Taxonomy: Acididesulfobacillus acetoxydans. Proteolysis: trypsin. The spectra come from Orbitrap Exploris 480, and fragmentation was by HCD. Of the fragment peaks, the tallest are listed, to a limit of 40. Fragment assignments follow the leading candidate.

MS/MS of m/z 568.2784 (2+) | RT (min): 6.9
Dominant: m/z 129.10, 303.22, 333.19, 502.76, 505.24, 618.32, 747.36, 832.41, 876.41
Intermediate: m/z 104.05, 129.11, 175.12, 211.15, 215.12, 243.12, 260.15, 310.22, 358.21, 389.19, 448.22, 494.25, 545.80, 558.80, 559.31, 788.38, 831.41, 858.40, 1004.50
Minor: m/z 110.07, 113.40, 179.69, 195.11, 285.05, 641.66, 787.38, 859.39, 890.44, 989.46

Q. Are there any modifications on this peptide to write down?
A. Yes. Modification entry: deamidation on N7.

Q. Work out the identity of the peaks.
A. y1 (175.12) | y3 (333.19) | y4 (448.22) | y5 (505.24) | y6 (618.32) | y7 (747.36) | y8 (876.41) | y9 (1004.50) | y9^2+ (502.76) | b2 (260.15) | b3 (389.19) | y8-H2O (858.40) | y8-NH3 (859.39) | y9-NH3^2+ (494.25) | b2-NH3 (243.12) | immonium M (104.05) | immonium R (129.11)

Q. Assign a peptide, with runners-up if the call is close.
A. MKEELGN[Deamidated]GTR 99%

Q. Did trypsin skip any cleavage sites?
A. Count: 1. Location: after K2.

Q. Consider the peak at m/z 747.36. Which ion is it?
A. Ion: y7. m/z: 747.36. Corresponds to the last 7 residues (ELGNGTR), charge 1+.

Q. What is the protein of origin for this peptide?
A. Type III pantothenate kinase (coaX, A0A8S0WLA8), residues 207 to 216.